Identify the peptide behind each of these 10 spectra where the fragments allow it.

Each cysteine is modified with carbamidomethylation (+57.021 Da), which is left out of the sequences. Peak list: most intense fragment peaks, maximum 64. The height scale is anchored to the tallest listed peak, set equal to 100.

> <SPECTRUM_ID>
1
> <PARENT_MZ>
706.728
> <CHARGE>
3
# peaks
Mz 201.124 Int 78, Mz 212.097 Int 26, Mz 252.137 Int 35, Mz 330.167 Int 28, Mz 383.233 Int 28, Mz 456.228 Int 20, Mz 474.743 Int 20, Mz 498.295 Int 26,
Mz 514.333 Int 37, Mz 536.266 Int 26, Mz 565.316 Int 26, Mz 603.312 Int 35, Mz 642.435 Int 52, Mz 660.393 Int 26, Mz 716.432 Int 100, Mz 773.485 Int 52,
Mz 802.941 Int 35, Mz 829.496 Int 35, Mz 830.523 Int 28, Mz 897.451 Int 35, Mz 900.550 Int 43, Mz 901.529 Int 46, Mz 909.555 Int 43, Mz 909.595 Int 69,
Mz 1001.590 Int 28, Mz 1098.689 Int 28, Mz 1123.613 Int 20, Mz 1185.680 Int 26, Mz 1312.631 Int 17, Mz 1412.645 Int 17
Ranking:
1. SLLSIPNTDYIQLLSEIAK (confidence 0.90)
PTMs: none
Intensity explained: 30%
Measured neutral mass: 2117.162 Da
Peaks accounted for: b_2 (201.124) | int. LSE (330.167) | b_4-H2O (383.233) | b_5 (514.333) | y_6 (660.393) | y_7 (773.485) | y_14++ (802.941) | y_8 (901.529)

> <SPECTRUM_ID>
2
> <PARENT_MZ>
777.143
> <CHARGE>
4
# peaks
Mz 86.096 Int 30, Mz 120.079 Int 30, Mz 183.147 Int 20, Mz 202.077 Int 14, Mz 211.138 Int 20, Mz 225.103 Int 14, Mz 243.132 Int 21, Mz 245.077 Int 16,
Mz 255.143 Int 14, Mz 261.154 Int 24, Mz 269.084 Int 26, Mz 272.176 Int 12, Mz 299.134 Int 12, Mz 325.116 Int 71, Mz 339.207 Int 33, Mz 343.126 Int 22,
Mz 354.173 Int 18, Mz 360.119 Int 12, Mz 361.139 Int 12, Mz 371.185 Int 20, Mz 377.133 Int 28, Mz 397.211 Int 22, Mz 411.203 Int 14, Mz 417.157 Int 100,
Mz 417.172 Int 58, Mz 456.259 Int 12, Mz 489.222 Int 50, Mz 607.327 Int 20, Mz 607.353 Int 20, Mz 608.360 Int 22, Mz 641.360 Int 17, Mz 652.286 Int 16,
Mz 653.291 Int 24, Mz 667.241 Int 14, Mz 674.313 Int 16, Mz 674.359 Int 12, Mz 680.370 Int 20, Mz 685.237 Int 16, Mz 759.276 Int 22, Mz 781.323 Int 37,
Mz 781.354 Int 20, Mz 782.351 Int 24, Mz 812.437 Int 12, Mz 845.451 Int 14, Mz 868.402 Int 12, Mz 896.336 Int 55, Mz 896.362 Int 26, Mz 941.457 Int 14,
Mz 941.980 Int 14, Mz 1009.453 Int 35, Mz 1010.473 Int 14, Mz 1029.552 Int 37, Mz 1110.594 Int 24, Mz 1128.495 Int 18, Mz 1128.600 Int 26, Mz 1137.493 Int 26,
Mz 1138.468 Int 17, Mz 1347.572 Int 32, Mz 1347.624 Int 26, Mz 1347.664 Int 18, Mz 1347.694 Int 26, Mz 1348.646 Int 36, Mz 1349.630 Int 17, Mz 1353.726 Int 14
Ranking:
1. LFTSPAGQGLGVLEQFIPLQLDEYGCPR (confidence 0.90)
PTMs: only the fixed ones
Intensity explained: 29%
Measured neutral mass: 3104.543 Da
Peaks accounted for: immonium L/I (86.096) | immonium F (120.079) | y_2-NH3 (255.143) | y_2 (272.176) | int. PAGQ (354.173) | y_4 (489.222) | y_5 (652.286) | y_11++ (674.313) | b_7 (674.359) | y_6 (781.323) | y_7 (896.362) | y_8 (1009.453) | b_11 (1029.552) | b_12-H2O (1110.594) | b_12 (1128.600) | y_9 (1137.493) | y_11 (1347.624) | b_14-NH3 (1353.726)

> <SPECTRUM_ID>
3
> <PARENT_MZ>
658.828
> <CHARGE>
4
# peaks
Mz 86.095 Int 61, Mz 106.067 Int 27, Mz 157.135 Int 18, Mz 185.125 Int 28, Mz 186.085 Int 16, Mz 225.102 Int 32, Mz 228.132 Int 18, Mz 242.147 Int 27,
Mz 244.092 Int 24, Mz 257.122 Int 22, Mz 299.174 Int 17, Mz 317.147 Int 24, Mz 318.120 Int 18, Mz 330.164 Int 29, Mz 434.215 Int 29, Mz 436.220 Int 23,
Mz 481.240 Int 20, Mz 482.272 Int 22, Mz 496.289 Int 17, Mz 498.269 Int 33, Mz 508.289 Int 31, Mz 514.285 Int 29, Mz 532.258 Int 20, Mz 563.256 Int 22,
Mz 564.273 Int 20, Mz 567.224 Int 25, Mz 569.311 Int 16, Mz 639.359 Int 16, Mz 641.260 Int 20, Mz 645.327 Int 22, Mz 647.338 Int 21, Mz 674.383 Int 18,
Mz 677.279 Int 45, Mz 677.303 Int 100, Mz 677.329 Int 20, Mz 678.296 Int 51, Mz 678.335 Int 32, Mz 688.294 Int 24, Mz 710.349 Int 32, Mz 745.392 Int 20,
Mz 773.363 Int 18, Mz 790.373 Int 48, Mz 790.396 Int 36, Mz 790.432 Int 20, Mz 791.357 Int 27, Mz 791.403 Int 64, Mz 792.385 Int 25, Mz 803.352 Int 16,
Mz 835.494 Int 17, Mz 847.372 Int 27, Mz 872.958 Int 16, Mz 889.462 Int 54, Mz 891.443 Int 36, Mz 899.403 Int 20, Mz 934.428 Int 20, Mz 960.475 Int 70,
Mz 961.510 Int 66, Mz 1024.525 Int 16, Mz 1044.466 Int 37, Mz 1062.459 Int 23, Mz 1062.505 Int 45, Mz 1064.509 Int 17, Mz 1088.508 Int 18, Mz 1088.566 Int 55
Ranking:
1. IATLDMSSDQIAANLQAVINEVCR (confidence 0.90)
PTMs: only the fixed ones
Intensity explained: 36%
Measured neutral mass: 2631.283 Da
Peaks accounted for: immonium L/I (86.095) | a_2 (157.135) | int. AAN (257.122) | y_2-NH3 (318.120) | int. TLD (330.164) | y_3 (434.215) | y_7-H2O++ (436.220) | b_5 (514.285) | y_4 (563.256) | b_6 (645.327) | y_5 (677.303) | y_6-NH3 (773.363) | y_6 (790.396) | y_7 (889.462) | b_9 (934.428) | y_8 (960.475) | b_10-H2O (1044.466) | b_10 (1062.459) | y_9 (1088.566)

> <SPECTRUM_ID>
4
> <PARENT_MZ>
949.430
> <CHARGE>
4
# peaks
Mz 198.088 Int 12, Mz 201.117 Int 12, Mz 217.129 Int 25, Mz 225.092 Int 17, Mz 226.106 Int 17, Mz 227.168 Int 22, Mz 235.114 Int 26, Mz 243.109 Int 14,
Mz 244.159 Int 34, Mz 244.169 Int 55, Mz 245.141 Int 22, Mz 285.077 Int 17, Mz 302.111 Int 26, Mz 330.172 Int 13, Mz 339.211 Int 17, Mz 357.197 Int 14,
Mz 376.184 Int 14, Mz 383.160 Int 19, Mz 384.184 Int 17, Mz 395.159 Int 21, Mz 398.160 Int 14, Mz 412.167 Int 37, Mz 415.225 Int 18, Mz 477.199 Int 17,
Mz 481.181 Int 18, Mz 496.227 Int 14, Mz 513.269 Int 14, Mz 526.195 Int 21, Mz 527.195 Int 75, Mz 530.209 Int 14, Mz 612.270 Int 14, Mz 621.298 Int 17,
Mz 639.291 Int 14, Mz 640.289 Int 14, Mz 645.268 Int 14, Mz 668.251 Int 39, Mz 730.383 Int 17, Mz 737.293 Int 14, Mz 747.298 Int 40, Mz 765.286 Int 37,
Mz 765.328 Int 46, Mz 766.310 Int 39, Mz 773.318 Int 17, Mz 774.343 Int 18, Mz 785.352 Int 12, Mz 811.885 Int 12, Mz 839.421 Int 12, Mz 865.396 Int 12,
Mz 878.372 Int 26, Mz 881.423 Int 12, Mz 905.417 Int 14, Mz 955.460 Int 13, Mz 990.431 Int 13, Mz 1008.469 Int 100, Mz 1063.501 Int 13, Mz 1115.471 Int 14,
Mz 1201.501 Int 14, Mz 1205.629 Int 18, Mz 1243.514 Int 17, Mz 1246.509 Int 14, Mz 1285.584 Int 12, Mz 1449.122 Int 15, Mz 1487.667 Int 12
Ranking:
1. QNWDLGSVTDILCHMMPFYSYDIPHTCGPDPK (confidence 0.60)
Measured neutral mass: 3793.691 Da
Peaks accounted for: b_2 (243.109) | y_2 (244.169) | b_3-NH3 (412.167) | y_13+++ (496.227) | y_5 (513.269) | b_4-H2O (526.195) | b_4-NH3 (527.195) | b_5-H2O (639.291) | int. PFYSYD (773.318) | y_7 (774.343) | y_9-H2O (990.431) | y_9 (1008.469)

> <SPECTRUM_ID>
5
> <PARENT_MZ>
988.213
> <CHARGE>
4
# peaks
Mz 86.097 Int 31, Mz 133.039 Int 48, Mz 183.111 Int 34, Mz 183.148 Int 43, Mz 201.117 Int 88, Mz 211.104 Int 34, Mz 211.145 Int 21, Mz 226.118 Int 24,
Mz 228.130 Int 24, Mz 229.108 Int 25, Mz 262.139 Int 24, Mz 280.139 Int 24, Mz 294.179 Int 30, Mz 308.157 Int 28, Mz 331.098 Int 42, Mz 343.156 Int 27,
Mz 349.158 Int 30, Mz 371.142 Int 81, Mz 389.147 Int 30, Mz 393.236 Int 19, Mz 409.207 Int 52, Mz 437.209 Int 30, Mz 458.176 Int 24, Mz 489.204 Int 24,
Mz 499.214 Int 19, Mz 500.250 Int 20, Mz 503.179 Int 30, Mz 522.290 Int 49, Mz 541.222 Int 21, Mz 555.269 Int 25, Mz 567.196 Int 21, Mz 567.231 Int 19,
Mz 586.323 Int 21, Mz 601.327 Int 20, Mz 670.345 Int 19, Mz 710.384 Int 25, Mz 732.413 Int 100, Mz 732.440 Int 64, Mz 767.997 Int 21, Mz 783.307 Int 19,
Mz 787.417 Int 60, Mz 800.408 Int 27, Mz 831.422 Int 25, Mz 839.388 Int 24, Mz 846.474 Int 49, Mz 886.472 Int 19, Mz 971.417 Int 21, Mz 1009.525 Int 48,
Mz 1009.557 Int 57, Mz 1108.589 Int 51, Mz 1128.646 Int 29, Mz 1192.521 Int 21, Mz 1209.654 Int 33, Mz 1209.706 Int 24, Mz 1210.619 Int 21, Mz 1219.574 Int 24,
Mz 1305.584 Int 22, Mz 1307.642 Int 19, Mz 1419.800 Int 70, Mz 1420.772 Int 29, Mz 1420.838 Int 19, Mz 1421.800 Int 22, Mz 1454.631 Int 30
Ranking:
1. EVCSTCVQDFSNCSGHLGHIELPLTVYNPLLFDK (confidence 0.90)
PTMs: only the fixed ones
Intensity explained: 36%
Measured neutral mass: 3948.823 Da
Peaks accounted for: immonium L/I (86.097) | b_2-H2O (211.104) | y_2 (262.139) | b_3-H2O (371.142) | b_3 (389.147) | y_3 (409.207) | int. GHIE (437.209) | b_4-H2O (458.176) | y_4 (522.290) | int. PLLFD (586.323) | y_12++ (710.384) | y_6 (732.440) | y_7 (846.474) | y_8 (1009.525) | y_9 (1108.589) | y_10 (1209.654) | b_23-H2O++ (1305.584) | y_12 (1419.800)

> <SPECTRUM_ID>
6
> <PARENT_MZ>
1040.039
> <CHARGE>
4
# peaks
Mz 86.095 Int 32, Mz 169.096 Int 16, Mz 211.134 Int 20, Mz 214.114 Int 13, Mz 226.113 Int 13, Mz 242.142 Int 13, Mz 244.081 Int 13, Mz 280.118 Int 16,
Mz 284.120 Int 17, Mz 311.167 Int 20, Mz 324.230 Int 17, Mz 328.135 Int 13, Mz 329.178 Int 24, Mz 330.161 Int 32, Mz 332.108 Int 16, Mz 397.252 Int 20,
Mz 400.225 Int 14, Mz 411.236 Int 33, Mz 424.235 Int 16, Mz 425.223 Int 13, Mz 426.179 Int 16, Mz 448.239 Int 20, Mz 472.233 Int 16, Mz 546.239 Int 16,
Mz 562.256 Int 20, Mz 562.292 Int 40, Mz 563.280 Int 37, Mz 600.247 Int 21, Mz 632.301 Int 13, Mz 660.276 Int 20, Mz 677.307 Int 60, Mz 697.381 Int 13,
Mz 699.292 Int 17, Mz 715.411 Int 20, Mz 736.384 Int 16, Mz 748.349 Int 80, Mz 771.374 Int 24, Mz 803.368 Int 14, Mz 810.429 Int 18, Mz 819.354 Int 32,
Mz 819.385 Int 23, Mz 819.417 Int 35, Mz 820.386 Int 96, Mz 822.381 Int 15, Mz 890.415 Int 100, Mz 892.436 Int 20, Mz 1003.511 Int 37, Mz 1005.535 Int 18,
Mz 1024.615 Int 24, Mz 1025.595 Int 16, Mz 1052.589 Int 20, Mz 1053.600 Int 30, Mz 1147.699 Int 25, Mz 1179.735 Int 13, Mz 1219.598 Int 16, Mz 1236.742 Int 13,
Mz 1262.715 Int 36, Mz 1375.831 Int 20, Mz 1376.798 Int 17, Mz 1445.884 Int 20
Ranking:
1. LQSLNLTGNCLDSFPAELFRPGALPLLSELAAADNCLR (confidence 0.60)
Measured neutral mass: 4156.127 Da
Peaks accounted for: immonium L/I (86.095) | b_3-H2O (311.167) | int. LPL (324.230) | b_3 (329.178) | int. GNC (332.108) | y_3 (448.239) | y_4 (562.292) | y_5-NH3 (660.276) | y_5 (677.307) | y_6 (748.349) | b_8-NH3 (810.429) | y_7 (819.385) | y_8 (890.415) | y_9 (1003.511) | y_11 (1219.598)

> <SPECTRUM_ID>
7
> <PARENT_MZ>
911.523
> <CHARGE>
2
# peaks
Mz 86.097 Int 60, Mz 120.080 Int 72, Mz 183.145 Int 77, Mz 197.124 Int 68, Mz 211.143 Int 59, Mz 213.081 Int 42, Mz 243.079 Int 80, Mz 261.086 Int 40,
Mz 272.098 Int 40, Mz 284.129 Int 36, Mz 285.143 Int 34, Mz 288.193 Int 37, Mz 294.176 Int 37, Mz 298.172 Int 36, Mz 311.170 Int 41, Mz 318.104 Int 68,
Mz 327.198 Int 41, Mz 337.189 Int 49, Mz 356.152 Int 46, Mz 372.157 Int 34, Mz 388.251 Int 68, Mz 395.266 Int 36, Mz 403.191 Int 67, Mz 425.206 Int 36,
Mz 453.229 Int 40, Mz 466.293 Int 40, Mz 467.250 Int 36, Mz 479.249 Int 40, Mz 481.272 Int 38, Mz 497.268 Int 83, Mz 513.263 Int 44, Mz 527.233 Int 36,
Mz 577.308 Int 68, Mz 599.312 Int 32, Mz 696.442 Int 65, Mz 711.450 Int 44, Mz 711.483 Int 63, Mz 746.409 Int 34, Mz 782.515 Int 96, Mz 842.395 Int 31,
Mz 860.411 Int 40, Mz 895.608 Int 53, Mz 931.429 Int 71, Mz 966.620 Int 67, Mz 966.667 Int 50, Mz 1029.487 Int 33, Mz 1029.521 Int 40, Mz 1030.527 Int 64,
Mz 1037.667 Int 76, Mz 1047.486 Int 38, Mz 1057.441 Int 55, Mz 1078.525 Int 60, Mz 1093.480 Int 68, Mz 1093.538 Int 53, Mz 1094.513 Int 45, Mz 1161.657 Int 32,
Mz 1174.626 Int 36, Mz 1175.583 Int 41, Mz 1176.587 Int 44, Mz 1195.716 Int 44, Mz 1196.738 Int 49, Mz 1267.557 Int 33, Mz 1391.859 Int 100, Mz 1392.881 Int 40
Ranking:
1. EMGLPVGTAAIAPIIAAVK (confidence 0.90)
PTMs: none
Intensity explained: 28%
Measured neutral mass: 1821.031 Da
Peaks accounted for: immonium L/I (86.097) | b_2-H2O (243.079) | b_2 (261.086) | y_4 (388.251) | int. IAPI (395.266) | int. PVGTAA (497.268) | y_15++ (696.442) | y_7 (711.483) | y_8 (782.515) | y_9 (895.608) | y_10 (966.620) | y_11 (1037.667) | y_15 (1391.859)

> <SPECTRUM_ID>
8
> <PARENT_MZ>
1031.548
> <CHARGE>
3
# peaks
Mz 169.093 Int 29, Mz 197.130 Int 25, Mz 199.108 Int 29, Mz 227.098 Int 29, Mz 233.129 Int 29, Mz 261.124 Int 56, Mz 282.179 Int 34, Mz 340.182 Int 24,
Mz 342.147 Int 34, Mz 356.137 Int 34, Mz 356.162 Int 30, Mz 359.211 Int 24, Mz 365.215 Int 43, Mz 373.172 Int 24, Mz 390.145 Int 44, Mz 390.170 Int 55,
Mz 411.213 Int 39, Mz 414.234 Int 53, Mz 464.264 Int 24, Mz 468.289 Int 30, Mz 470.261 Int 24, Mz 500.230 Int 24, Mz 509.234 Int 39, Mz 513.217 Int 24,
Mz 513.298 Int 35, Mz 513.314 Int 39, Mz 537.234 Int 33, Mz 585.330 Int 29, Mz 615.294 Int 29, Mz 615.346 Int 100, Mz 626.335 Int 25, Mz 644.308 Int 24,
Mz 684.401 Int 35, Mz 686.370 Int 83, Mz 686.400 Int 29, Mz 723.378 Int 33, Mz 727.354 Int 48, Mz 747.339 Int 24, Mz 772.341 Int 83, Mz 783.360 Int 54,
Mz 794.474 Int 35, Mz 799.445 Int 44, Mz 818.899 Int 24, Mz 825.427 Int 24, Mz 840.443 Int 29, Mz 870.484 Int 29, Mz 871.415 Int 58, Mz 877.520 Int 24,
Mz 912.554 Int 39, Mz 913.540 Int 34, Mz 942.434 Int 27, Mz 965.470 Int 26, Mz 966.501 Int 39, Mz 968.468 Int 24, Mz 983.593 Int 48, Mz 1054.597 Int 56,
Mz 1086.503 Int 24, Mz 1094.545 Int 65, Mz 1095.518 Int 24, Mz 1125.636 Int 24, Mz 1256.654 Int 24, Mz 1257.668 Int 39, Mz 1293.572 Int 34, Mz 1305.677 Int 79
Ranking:
1. VVSNLPAITMEEVAPVSVSDAALLAPEEIK (confidence 0.90)
PTMs: none
Intensity explained: 27%
Measured neutral mass: 3091.622 Da
Peaks accounted for: int. LPA (282.179) | int. VSDA (373.172) | int. VSNL (414.234) | int. PVSVS (470.261) | b_5 (513.298) | y_11++ (585.330) | y_5 (615.346) | y_6 (686.370) | b_8 (794.474) | y_7 (799.445) | b_9-H2O (877.520) | y_8 (912.554) | y_9 (983.593) | y_10 (1054.597) | y_12 (1256.654)

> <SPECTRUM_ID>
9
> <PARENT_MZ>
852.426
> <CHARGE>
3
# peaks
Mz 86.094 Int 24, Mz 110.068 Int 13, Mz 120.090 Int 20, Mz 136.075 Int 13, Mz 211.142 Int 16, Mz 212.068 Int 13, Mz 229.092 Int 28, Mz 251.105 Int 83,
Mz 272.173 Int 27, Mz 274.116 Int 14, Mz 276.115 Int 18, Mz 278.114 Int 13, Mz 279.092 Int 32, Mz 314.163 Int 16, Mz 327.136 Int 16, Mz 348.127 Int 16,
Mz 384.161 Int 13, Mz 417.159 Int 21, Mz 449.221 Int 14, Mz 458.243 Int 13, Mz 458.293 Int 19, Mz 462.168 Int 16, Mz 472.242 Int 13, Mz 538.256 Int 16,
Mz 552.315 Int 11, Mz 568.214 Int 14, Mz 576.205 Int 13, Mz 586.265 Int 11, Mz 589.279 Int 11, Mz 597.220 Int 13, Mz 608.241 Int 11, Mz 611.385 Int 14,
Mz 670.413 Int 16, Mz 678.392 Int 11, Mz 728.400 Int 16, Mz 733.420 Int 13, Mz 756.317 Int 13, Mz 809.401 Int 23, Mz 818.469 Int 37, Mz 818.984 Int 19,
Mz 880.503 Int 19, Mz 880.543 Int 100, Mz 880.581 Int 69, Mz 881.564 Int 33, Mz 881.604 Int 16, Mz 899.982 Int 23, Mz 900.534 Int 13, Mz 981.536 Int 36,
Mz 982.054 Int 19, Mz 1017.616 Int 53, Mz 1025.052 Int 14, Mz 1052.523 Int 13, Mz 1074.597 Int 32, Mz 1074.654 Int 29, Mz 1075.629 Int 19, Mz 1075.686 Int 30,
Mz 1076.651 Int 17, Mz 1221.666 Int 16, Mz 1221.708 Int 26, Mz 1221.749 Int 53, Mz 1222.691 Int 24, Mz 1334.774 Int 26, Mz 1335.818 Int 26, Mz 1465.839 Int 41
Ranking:
1. DYNNSYYGLMLFGHPLLVSVPR (confidence 0.99)
PTMs: none
Intensity explained: 34%
Measured neutral mass: 2554.256 Da
Peaks accounted for: immonium L/I (86.094) | immonium Y (136.075) | a_2 (251.105) | y_2 (272.173) | b_2 (279.092) | int. MLFG (449.221) | b_5-H2O (576.205) | y_6 (670.413) | y_13++ (733.420) | y_15++ (818.469) | y_17++ (981.536) | y_9 (1017.616) | y_18++ (1025.052) | y_10 (1074.654) | y_11 (1221.708) | y_12 (1334.774) | y_13 (1465.839)

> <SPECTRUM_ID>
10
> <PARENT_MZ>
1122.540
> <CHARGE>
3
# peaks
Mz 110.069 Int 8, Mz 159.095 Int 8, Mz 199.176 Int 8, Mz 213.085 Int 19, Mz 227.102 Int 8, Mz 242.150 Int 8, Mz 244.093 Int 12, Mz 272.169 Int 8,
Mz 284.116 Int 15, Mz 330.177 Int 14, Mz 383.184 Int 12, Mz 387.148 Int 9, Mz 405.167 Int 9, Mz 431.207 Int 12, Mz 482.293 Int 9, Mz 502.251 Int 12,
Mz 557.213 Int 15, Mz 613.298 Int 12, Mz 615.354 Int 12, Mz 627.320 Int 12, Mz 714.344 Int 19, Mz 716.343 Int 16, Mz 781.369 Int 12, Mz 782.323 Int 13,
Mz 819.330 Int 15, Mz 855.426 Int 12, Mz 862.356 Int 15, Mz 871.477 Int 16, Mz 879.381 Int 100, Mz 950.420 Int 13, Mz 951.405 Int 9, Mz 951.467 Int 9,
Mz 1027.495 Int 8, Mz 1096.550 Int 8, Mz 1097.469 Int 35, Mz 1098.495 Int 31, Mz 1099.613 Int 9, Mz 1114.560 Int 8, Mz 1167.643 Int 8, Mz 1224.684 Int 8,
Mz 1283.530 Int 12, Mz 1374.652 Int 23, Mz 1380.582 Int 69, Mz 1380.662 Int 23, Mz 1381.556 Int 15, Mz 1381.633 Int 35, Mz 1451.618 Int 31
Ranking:
1. FSLEALTGPDTELWLIQAPADFAPECFNGR (confidence 0.90)
PTMs: only the fixed ones
Intensity explained: 44%
Measured neutral mass: 3364.598 Da
Peaks accounted for: int. PD (213.085) | b_3-H2O (330.177) | y_6 (782.323) | y_7-NH3 (862.356) | y_7 (879.381) | y_8 (950.420) | y_9 (1097.469) | y_11 (1283.530) | b_13 (1374.652) | y_12 (1380.582) | y_13 (1451.618)

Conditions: Species sampled: Homo sapiens. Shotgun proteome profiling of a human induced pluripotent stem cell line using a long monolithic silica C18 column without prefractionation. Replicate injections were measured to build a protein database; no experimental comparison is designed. enzyme=trypsin. Instrument of acquisition: TripleTOF 5600.